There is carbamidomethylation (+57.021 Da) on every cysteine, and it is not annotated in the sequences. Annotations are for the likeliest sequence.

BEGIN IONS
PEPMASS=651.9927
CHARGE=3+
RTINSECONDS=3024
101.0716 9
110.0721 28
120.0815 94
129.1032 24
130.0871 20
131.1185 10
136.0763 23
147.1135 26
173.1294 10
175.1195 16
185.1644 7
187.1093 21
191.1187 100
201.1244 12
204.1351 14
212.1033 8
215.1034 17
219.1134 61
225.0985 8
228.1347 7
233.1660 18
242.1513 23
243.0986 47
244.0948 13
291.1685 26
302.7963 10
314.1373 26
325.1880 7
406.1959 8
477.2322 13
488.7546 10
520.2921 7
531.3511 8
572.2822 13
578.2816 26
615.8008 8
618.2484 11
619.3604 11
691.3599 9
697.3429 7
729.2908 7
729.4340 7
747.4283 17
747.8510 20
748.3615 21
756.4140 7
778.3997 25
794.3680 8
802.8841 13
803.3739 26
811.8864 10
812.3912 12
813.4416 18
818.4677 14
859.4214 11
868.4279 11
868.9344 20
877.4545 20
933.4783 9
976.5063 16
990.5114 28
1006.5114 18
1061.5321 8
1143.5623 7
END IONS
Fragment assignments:
  101.07 immonium Q
  110.07 immonium H
  120.08 immonium F
  129.10 y1-H2O
  130.09 y1-NH3
  136.08 immonium Y
  147.11 y1
  173.13 SL-CO internal
  187.11 y2-NH3
  191.12 a2
  201.12 SL internal
  204.14 y2
  219.11 b2
  225.10 SH internal
  242.15 LQ internal
  291.17 y3
  406.20 y4
  477.23 y5
  572.28 y11(2+)
  578.28 y6
  615.80 y12(2+)
  691.36 y7
  697.34 y13(2+)
  747.85 y14(2+)
  778.40 y8
  794.37 b7-NH3
  802.88 y15-H2O(2+)
  803.37 y15-NH3(2+)
  811.89 y15(2+)
  812.39 y15(2+) isotope
  859.42 y16-H2O(2+)
  868.43 y16(2+)
  868.93 y16(2+) isotope
  877.45 y9
  1006.51 y10
  1143.56 y11
Putative peptide: AFLQTYSHEVSLTADSGK (confidence 0.99)
Elemental formula: C86H132N22O30; Theoretical neutral mass: 1952.9480 Da; Share of listed intensity explained: 67%; Cleavages seen: 16 of 17

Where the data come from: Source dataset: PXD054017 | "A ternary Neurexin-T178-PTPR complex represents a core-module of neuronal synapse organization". Species listed for the study: Mus musculus and Rattus norvegicus. Protease: trypsin. Frag. method: HCD.